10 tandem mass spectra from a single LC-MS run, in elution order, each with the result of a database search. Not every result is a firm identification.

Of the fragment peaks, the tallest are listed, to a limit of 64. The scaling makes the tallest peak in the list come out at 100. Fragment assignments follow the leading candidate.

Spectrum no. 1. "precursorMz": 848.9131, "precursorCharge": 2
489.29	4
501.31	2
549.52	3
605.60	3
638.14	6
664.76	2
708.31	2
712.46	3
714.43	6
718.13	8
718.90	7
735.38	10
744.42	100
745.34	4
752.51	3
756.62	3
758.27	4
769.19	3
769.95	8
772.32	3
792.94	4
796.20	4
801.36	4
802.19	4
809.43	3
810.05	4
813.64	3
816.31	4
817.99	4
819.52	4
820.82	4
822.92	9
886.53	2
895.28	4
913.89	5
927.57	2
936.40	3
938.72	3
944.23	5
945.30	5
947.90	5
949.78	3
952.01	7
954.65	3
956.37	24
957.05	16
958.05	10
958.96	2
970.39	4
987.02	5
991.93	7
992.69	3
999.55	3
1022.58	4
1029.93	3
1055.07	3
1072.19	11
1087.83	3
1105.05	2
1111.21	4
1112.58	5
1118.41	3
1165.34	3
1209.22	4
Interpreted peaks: no assignments
Peptide candidates: no reliable match

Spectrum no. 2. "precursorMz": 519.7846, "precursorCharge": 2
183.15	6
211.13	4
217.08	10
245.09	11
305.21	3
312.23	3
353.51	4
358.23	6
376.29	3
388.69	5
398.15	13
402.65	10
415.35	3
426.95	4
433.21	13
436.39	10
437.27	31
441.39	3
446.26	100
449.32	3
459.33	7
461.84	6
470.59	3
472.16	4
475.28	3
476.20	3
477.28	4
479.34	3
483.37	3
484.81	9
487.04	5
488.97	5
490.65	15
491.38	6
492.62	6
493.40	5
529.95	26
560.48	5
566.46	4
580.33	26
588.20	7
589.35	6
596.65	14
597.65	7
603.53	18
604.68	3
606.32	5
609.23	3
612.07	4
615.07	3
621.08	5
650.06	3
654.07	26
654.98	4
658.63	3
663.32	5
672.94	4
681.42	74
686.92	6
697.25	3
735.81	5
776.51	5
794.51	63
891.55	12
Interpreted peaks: 305.21 y3 +GTK, 376.29 y4 +A, 433.21 y5 +G, 580.33 y6 +F, 681.42 y7 +T, 794.51 y8 +L, 398.15 y8 2+, 891.55 y9 +P, 446.26 y9 2+, 245.09 b2 +FP, 459.33 b4 +LT, 606.32 b5 +F, 415.35 y5-H2O, 776.51 y8-H2O, 437.27 y9-H2O 2+, 441.39 b4-H2O, 217.08 y5 2+ or a2
Peptide candidates:
1. FPLTFGAGTK [very high]
PTMs: none; Chemical formula: C50H75N11O13; Theoretical neutral mass: 1037.5546 Da; Intensity explained: 56%

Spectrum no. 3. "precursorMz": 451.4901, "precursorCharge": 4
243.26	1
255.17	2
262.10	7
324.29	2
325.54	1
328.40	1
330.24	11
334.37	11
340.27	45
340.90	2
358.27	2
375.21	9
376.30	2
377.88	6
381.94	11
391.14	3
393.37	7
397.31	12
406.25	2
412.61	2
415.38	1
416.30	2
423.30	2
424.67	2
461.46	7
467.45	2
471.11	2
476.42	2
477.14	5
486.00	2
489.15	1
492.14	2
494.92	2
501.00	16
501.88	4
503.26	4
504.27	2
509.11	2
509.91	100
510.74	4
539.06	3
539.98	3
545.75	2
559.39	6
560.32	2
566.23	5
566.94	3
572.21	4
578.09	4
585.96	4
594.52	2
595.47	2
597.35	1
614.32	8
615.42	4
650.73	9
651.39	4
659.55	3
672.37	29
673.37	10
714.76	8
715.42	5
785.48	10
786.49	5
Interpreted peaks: no assignments
Peptide candidates: unknown

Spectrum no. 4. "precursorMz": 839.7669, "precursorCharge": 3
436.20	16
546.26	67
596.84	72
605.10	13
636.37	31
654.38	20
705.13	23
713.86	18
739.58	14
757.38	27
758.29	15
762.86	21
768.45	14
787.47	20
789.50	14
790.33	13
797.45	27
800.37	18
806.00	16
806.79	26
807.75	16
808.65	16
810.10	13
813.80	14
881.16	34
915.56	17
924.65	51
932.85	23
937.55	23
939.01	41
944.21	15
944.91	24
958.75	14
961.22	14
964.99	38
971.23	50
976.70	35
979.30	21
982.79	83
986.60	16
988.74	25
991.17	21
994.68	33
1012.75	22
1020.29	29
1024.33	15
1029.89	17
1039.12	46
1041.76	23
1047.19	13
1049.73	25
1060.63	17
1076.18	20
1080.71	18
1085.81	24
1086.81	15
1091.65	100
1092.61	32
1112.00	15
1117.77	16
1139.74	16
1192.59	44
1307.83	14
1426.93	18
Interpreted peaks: 808.65 y7, 937.55 y8 +E, 994.68 y9 +G, 1091.65 y10 +P, 546.26 y10 2+, 1192.59 y11 +T, 596.84 y11 2+, 881.16 y17 2+, 924.65 y18 2+ +S, 988.74 y19 2+ +Q, 1039.12 y20 2+ +T, 757.38 b7, 1139.74 b11, 1426.93 b14 +SVT, 713.86 b14 2+, 762.86 b15 2+ +P, 1307.83 b13-H2O, 705.13 b14-H2O 2+, 758.29 b7 13C, 1092.61 y10 13C
Peptide candidates:
1. DIVLTQSPATLSVTPGESVSLSC[Carbamidomethyl]R [high]
PTMs: carbamidomethylation on C23; Chemical formula: C106H181N29O39S; Theoretical neutral mass: 2516.2792 Da; Intensity explained: 42%; From protein: Ig-like domain-containing protein (ENSRNOG00000067079, A0A8I6AB22); Protein positions: 1-24

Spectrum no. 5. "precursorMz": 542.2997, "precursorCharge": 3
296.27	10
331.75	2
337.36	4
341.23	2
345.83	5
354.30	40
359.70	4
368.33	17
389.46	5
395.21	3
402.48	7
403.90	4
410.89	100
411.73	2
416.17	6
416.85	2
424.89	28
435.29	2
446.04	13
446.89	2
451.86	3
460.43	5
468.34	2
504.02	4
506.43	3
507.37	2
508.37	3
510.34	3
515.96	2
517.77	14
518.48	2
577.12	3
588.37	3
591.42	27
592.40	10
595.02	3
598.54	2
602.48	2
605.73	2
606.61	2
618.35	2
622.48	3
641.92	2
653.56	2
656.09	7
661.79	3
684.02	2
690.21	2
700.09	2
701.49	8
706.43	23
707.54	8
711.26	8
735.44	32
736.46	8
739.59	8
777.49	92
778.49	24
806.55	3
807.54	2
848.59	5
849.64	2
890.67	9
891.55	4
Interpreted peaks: 395.21 y3 +TFK, 591.42 y5 +PV, 296.27 y5 2+, 706.43 y6 +D, 777.49 y7 +A, 389.46 y7 2+, 890.67 y8 +I, 446.04 y8 2+, 711.26 y12 2+, 739.59 y13 2+ +G, 508.37 b4, 622.48 b5 +N, 735.44 b6 +I, 368.33 b6 2+, 848.59 b7 +I, 424.89 b7 2+, 460.43 b8 2+ +A, 517.77 b9 2+ +D, 592.40 y5 13C, 707.54 y6 13C, 736.46 b6 13C, 778.49 y7 13C, 849.64 b7 13C, 891.55 y8 13C
Peptide candidates:
1. FGFRNIIADPVTFK [very high]
PTMs: none; Chemical formula: C78H117N19O19; Theoretical neutral mass: 1623.8773 Da; Intensity explained: 58%

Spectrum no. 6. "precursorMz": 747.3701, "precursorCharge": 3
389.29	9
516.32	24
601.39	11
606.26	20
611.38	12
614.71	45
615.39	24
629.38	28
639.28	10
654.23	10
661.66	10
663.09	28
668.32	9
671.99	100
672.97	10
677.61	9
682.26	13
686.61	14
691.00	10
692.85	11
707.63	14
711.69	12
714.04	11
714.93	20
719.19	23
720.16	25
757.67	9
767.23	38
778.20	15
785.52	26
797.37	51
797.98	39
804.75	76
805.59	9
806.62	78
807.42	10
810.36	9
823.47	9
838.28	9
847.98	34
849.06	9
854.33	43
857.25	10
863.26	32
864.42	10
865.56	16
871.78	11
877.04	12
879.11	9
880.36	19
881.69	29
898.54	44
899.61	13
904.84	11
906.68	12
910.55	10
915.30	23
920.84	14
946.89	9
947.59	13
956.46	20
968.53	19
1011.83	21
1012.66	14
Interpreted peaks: 389.29 y3 +NQK, 639.28 y5 +SY, 797.37 y7 +GT, 854.33 y8 +G, 968.53 y9 +N, 614.71 y11 2+ +PY, 671.99 y12 2+ +N, 778.20 y14 2+ +VI, 806.62 y15 2+ +G, 863.26 y16 2+ +I, 516.32 b4, 629.38 b5 +I, 785.52 b7 +GV, 898.54 b8 +I, 611.38 b5-H2O, 601.39 a5, 899.61 b8 13C
Peptide candidates:
1. SLEWIGVINPYNGGTSYNQK [very high]
PTMs: none; Chemical formula: C101H150N26O32; Theoretical neutral mass: 2239.0909 Da; Intensity explained: 42%

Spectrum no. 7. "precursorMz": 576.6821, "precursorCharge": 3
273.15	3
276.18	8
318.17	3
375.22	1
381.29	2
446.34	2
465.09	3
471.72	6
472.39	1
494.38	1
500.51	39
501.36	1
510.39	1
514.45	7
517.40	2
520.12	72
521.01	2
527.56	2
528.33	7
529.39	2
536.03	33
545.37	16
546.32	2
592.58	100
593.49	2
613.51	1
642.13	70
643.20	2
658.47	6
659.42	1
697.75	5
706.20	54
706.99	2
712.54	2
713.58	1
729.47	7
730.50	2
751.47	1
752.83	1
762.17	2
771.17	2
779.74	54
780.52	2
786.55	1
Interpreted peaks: 500.51 y9 2+, 536.03 y10 2+ +A, 592.58 y11 2+ +L, 642.13 y12 2+ +V, 706.20 y13 2+ +Q, 779.74 y14 2+ +F, 520.12 y14 3+, 318.17 b3 +GLF, 545.37 b5 +QV, 658.47 b6 +L, 729.47 b7 +A, 528.33 b5-NH3, 517.40 a5, 529.39 b5-NH3 13C, 546.32 b5 13C, 659.42 b6 13C, 730.50 b7 13C
Peptide candidates:
1. GLFQVLAGGTVLQLRR [high]
PTMs: none; Chemical formula: C78H134N24O20; Theoretical neutral mass: 1727.0206 Da; Intensity explained: 88%; From protein: Complement C1q subcomponent subunit A (C1qa, P98086); Protein positions: 196-211

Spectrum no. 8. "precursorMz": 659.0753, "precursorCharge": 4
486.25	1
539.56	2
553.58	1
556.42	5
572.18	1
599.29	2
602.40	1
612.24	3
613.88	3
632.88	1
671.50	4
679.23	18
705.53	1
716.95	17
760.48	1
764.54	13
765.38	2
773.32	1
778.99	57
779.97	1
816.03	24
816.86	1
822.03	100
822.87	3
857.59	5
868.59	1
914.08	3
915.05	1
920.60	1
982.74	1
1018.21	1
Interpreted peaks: 556.42 y9 2+, 613.88 y10 2+ +D, 671.50 y11 2+ +D, 764.54 y12 2+ +W, 857.59 y13 2+ +W, 914.08 y14 2+ +I, 679.23 y16 3+ +AH, 716.95 y17 3+ +L, 778.99 y18 3+ +W, 822.03 y19 3+ +E, 599.29 b5, 816.03 y19-H2O 3+
Peptide candidates:
1. GLEWLAHIWWDDDKYYNPALK [very high]
PTMs: none; Chemical formula: C127H173N29O33; Theoretical neutral mass: 2632.2751 Da; Intensity explained: 90%; From protein: Immunoglobulin heavy variable 8-8 (Ighv8-8, A0A0A6YXQ0); Protein positions: 65-85

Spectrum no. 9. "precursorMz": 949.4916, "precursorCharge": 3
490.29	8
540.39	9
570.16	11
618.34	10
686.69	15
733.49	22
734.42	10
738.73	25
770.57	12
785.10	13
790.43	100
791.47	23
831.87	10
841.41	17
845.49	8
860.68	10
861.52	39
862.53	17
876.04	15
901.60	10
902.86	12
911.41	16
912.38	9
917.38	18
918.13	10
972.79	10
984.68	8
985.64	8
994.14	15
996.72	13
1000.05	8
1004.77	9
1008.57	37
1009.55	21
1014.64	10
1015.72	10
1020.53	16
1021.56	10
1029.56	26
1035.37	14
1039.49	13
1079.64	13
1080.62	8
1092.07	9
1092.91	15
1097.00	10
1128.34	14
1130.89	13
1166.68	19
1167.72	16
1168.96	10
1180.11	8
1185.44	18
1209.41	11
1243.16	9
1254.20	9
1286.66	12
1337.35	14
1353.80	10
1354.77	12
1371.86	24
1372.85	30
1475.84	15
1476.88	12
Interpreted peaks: 490.29 y4, 618.34 y5 +Q, 733.49 y6 +D, 790.43 y7 +G, 861.52 y8 +A, 1008.57 y9 +F, 1079.64 y10 +A, 540.39 y10 2+, 1166.68 y11 +S, 1475.84 y14 +PVI, 738.73 y14 2+, 917.38 y17 2+ +NGW, 770.57 b7, 901.60 b8 +M, 1014.64 b9 +L, 1371.86 b12 +NGW, 1353.80 b12-H2O, 1354.77 b12-NH3, 734.42 y6 13C, 791.47 y7 13C, 862.53 y8 13C, 1009.55 y9 13C, 1080.62 y10 13C, 1476.88 y14 13C
Peptide candidates:
1. QTIQVSLMLNGWPVISAFAGDQDVTR [very high]
PTMs: none; Chemical formula: C126H200N34O39S; Theoretical neutral mass: 2845.4433 Da; Intensity explained: 49%

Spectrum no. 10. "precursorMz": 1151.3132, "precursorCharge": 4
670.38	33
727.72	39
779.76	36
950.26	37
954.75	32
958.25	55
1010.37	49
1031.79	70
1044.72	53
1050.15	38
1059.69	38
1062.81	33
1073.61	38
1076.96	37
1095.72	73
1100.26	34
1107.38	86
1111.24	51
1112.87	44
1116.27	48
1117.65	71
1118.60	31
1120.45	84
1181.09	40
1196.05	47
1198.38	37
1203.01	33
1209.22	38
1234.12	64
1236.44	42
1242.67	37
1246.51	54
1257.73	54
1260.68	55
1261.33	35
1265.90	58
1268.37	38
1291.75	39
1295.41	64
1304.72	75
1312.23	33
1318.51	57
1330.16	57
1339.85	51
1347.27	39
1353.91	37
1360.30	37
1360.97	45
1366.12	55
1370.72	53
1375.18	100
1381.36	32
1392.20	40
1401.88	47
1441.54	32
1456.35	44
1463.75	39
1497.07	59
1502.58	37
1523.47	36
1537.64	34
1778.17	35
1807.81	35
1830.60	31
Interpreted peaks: no assignments
Peptide candidates: unassigned

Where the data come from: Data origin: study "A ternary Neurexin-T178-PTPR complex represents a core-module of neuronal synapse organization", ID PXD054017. The study's record names Mus musculus and Rattus norvegicus. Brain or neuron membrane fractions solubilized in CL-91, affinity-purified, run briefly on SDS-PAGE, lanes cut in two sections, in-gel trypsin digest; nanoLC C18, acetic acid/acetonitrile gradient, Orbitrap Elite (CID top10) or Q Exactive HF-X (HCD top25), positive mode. Sample details: material: brain membrane fraction; genotype: HA-CBLN1 knock-in; treatment: affinity purification with anti-HA-CBLN1; method: Orbitrap Elite, CID top10. For digestion, trypsin was used. Expect fragment mass errors of up to 0.5 m/z.